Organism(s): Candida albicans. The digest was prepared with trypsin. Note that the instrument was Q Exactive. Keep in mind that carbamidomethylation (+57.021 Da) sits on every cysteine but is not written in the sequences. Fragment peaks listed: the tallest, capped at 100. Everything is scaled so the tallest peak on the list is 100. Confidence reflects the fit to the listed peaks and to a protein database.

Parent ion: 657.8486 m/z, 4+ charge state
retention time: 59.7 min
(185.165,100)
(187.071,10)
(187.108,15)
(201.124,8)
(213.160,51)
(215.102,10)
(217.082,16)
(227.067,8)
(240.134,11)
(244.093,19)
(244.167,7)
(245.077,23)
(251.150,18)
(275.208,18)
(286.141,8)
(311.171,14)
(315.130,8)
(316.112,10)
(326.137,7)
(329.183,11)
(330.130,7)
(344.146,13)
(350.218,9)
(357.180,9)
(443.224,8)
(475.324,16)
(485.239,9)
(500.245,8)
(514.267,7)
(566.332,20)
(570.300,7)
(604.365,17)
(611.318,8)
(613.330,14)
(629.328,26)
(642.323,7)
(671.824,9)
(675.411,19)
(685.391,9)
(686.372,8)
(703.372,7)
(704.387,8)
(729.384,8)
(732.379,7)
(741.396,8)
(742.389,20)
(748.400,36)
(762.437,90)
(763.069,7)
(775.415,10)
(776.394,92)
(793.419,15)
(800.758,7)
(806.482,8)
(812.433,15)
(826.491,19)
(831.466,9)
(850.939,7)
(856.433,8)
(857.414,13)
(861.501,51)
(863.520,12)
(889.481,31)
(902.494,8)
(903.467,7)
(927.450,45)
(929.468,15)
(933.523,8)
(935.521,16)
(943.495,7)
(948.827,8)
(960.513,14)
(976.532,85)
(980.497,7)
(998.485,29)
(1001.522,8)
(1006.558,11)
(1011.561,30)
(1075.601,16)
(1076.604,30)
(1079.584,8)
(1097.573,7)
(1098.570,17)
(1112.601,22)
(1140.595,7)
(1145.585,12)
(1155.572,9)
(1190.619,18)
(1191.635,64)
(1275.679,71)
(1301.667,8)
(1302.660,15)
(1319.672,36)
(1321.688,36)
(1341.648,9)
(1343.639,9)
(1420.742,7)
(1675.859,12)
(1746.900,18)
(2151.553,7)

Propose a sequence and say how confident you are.
VLADGIQKAQDAVEDVDVSAESIKK 99%

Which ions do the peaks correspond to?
{"a2": 185.165, "b2": 213.160, "internal ADG": 244.093, "y2": 275.208, "internal DGI": 286.141, "internal AQD": 315.130, "internal VED-H2O": 326.137, "internal DVD": 330.130, "internal VED": 344.146, "internal KAQD": 443.224, "y4": 475.324, "b11++": 570.300, "y5": 604.365, "y6": 675.411, "y7": 762.437, "y8": 861.501, "y9": 976.532, "b10-H2O": 1006.558, "y10": 1075.601, "y11": 1190.619, "y12-H2O": 1301.667, "y12": 1319.672, "b14-H2O": 1420.742}

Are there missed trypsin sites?
2 skipped, after K8 and K24.

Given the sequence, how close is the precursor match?
Calc. m/z 657.8486, error 0.0 ppm.

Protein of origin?
Asr2p (ASR2, A0A1D8PTU7), residues 101 to 125.